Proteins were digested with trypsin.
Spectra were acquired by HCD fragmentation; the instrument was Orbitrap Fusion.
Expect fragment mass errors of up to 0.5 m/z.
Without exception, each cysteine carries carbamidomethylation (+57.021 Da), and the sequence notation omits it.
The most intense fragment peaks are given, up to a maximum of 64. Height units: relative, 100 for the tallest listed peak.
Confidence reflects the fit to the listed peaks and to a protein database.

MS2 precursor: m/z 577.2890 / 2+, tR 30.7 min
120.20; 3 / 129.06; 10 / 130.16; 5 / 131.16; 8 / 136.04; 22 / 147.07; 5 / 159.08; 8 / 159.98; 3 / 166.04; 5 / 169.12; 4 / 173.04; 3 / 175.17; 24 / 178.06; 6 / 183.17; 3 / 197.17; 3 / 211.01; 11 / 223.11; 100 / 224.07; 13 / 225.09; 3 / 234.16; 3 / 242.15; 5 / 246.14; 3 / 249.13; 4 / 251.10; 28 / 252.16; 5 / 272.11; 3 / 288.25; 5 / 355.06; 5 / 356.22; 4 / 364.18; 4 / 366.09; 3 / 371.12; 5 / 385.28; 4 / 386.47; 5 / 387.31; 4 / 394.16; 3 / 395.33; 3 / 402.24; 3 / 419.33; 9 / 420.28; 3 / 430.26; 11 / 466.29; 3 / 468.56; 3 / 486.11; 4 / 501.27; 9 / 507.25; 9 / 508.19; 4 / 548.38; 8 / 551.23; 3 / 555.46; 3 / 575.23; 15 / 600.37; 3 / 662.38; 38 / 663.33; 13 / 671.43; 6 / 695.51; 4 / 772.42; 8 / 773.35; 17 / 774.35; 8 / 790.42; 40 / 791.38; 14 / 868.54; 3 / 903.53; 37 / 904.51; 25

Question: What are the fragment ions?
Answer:
175.17 → y1 +R
288.25 → y2 +I
419.33 → y3 +M
548.38 → y4 +E
662.38 → y5 +N
790.42 → y6 +Q
903.53 → y7 +L
251.10 → b2 +SY
364.18 → b3 +L
402.24 → y3-NH3
772.42 → y6-H2O
773.35 → y6-NH3
223.11 → a2
136.04 → immonium Y
420.28 → y3 iso1
663.33 → y5 iso1
774.35 → y6-NH3 iso1
791.38 → y6 iso1
904.51 → y7 iso1

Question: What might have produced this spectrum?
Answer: SYLQNEMIR [0.99]

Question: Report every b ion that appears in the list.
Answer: b2 and b3.

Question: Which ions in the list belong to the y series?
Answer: y1, y2, y3, y4, y5, y6 and y7.